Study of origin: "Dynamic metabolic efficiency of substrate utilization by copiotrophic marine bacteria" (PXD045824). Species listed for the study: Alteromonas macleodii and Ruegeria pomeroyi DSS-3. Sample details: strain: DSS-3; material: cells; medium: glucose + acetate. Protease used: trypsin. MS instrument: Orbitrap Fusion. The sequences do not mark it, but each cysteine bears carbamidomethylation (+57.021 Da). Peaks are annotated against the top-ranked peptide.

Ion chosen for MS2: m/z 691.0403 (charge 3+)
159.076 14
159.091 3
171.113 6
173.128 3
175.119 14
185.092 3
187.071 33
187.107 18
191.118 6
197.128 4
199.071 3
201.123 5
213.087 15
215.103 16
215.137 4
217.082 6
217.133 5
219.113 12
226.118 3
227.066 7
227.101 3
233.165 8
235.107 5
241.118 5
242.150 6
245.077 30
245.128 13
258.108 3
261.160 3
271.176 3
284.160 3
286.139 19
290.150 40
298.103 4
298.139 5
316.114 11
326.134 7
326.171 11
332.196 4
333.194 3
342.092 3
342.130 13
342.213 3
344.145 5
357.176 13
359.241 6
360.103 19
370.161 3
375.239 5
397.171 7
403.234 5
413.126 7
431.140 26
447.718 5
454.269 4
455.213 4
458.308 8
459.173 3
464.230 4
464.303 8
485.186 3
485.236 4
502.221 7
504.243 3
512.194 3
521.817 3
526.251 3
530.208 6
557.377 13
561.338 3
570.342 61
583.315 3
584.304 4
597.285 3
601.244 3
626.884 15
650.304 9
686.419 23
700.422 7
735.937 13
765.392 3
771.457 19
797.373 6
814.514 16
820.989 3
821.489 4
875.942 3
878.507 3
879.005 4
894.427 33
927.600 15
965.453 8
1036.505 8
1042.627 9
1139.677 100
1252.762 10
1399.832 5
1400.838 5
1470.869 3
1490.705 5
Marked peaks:
y1 +R 175.119
y3 +AL 359.241
y4 +V 458.308
y5 +V 557.377
y6 +E 686.419
y7 +K 814.514
y8 +L 927.600
y8^2 464.303
y9 +D 1042.627
y9^2 521.817
y10 +P 1139.677
y10^2 570.342
y11 +L 1252.762
y11^2 626.884
y12 +F 1399.832
y12^2 700.422
y13 +A 1470.869
y13^2 735.937
y14^2 +A 771.457
y15^2 +V 820.989
y16^2 +D 878.507
b2 +AD 187.071
b3 +E 316.114
b4 +D 431.140
b5 +V 530.208
b6 +A 601.244
y2-NH3 271.176
y3-NH3 342.213
y10-H2O^2 561.338
b3-H2O 298.103
b4-H2O 413.126
b5-H2O 512.194
a2 159.076
internal VA 171.113
internal PD-CO 185.092
internal DV-CO 187.107
internal AF-CO 191.118
internal PD 213.087
internal DV 215.103
internal DE-CO 217.082
internal AF 219.113
internal DE-H2O 227.066
internal FL-CO 233.165
internal VAA 242.150
internal DE 245.077
internal FL 261.160
internal DVA 286.139
internal AAF 290.150
internal EDV-H2O 326.134
internal LPD 326.171
internal AFL 332.196
internal DED-H2O 342.092
internal EDV 344.145
internal DVAA 357.176
internal DED 360.103
internal AAFL 403.234
internal PDLK 454.269
internal DEDV 459.173
y15^2 M+1 821.489
y16^2 M+1 879.005
y12 M+1 1400.838
Likeliest peptide: ADEDVAAFLPDLKEVVALR
Conf.: very strong, 99%
Chemical formula: C93H151N23O30; Error: -0.3 ppm; Backbone bonds with an ion: 16 of 18; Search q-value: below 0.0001; Organism: Ruegeria pomeroyi; Precursor neutral mass: 2070.099 Da